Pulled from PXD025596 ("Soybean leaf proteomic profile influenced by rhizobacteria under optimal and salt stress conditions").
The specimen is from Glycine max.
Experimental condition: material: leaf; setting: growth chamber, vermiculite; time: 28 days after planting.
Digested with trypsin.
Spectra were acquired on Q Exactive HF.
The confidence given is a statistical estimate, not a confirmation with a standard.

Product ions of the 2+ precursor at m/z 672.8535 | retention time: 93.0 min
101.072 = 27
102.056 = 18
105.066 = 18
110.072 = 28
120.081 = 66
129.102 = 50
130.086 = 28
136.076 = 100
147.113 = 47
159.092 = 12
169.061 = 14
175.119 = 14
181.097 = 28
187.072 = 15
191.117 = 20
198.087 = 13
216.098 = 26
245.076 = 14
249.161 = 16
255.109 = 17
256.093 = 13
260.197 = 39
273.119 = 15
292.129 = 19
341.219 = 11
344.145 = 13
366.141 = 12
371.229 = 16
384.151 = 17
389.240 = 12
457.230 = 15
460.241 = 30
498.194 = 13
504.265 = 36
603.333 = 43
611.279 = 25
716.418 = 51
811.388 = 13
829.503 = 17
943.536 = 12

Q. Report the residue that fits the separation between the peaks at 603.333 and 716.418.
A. The gap comes to 113.085. The residue that fits is leucine or isoleucine (L/I), residue mass 113.084.

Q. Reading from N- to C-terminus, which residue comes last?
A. Lysine (K)

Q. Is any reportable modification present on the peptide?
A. None.

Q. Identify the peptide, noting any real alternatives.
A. EGSQNLLVDELK
Conf.: very strong, 99%
Also possible: nothing close

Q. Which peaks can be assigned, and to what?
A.
y1	147.113
y2	260.197
y3	389.240
y4	504.265
y5	603.333
y6	716.418
y7	829.503
b2	187.072
y1-H2O	129.102
y1-NH3	130.086
y3-H2O	371.229
b2-H2O	169.061
b3-H2O	256.093
b4-H2O	384.151
b5-H2O	498.194
b6-H2O	611.279
a1	102.056
int SQ-H2O	198.087
int SQ	216.098
int DE	245.076
int GSQ-H2O	255.109
int GSQ	273.119
int NLL	341.219
int VDE	344.145
int LVDE	457.230
Q immonium	101.072

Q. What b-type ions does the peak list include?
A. b2.

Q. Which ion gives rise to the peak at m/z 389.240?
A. mz=389.240; ion=y3; description=the last 3 residues (ELK), charge 1+

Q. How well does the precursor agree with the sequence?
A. m/z (calc) = 672.8539; error = -0.6 ppm.

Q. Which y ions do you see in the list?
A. y1, y2, y3, y4, y5, y6 and y7.